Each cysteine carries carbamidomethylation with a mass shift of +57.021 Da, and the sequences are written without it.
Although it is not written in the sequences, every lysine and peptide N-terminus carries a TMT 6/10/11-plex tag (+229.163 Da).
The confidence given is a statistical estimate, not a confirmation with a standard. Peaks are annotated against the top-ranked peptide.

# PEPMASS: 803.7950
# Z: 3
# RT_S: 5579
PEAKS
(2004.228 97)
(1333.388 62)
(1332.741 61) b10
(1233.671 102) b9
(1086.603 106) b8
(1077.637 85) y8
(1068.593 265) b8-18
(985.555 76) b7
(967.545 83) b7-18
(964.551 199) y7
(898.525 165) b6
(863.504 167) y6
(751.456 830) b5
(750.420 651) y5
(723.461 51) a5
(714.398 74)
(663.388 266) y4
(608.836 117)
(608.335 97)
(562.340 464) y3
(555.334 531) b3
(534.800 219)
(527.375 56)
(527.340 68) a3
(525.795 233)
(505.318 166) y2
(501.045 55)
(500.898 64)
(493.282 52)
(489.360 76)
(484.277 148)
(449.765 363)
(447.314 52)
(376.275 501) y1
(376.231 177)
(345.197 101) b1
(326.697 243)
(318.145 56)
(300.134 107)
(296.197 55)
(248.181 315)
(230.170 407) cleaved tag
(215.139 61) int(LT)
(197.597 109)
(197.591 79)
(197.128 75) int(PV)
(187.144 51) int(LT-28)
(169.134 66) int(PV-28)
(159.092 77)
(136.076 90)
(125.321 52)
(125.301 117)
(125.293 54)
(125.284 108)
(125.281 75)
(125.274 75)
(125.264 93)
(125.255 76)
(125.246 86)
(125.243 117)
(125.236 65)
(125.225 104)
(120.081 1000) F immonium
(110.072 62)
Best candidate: DPLPVFSTFVLTISTGEK
P(correct): 99%
Molecular formula: C107[13C]8H183N21[15N]2O32; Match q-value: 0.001; Source protein: DENN domain-containing protein 4C (dennd4c, A0A8C5A4J9); Species: Gadus morhua; Observed mass: 2408.363 Da; Order not shown by the fragments: P2-L3, P4-V5

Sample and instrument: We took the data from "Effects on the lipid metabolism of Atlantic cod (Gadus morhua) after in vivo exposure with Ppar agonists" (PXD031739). In terms of species, the sample is from Gadus morhua. Experimental condition: material: liver. Digestion protease: trypsin. Setup: Q Exactive, HCD.